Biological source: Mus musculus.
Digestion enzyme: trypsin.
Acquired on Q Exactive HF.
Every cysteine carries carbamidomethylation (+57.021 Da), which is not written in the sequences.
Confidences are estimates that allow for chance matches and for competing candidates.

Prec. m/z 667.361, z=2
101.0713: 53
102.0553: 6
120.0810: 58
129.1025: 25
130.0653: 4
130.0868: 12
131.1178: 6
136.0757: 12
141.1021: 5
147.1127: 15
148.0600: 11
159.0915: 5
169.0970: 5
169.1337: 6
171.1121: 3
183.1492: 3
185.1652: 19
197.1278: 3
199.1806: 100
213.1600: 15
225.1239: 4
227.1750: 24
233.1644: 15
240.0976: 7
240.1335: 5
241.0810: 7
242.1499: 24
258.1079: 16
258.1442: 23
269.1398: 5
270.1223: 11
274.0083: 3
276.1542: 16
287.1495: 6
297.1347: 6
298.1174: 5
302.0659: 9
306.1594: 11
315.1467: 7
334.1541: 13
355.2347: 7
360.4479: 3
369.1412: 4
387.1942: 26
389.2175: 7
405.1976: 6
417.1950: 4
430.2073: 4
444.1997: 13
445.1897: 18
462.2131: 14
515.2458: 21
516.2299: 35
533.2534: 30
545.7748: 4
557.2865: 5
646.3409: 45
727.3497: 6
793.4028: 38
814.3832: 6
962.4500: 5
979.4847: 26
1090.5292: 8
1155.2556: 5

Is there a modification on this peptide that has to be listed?
No modification to report.

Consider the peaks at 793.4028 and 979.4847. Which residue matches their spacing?
A difference of 186.0819 is observed; it matches tryptophan (W), residue mass 186.0793.

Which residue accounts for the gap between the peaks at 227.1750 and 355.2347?
Gap of 128.0597 observed, consistent with residue mass 128.0586 for glutamine (Q).

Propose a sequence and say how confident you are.
LLQWFLQEEK
Assignment confidence: 0.99

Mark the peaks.
mz,ion
101.07,imm Q
102.06,imm E
120.08,imm F
129.10,y1-18
130.09,y1-17
147.11,y1
159.09,imm W
199.18,a2
227.18,b2
240.10,int(QE-18)
242.15,int(LQ)
258.11,int(QE)
258.14,y2-18
276.15,y2
287.15,int(QW-28)
306.16,int(WF-28)
315.15,int(QW)
334.15,int(WF)
355.23,b3
389.22,int(FLQ)
405.20,y3
462.21,int(QWF)
515.25,y4-18
516.23,y4-17
533.25,y4
646.34,y5
793.40,y6
962.45,y7-17
979.48,y7
1090.53,y8-17